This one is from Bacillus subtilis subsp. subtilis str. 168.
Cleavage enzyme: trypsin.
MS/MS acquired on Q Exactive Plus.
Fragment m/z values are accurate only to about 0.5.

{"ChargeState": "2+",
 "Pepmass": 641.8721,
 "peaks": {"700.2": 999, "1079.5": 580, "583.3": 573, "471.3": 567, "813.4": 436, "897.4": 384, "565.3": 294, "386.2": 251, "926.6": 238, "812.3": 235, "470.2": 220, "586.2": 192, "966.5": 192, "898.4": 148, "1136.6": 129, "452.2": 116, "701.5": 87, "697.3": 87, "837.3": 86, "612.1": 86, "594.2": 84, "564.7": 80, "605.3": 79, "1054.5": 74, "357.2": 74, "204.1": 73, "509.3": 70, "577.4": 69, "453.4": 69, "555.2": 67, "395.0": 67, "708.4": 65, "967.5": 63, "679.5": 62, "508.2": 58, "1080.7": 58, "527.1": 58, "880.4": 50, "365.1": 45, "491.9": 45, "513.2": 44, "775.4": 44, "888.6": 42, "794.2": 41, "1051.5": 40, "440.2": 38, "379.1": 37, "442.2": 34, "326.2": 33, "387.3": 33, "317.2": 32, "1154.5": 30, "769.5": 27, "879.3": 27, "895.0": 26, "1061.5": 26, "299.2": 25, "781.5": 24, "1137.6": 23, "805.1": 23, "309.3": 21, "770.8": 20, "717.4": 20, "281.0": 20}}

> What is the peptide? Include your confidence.
GSLVLIGGDPGIGK - confident, 99%

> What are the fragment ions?
y8 = 700.2, b12 = 1079.5, b6 = 583.3, y5 = 471.3, y9 = 813.4, b6-H2O = 565.3, y10 = 926.6, b9 = 812.3, b5 = 470.2, y6 = 586.2, b11 = 966.5, b13 = 1136.6, b5-H2O = 452.2, b8 = 697.3, y2 = 204.1, a6 = 555.2, b11 isotope = 967.5, b8-H2O = 679.5, b12 isotope = 1080.7, a5 = 442.2, y3 = 317.2, b12-H2O = 1061.5, y3-H2O = 299.2, b13 isotope = 1137.6

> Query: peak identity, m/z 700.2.
m/z: 700.2 | Ion: y8 | Description: the last 8 residues (GGDPGIGK), charge 1+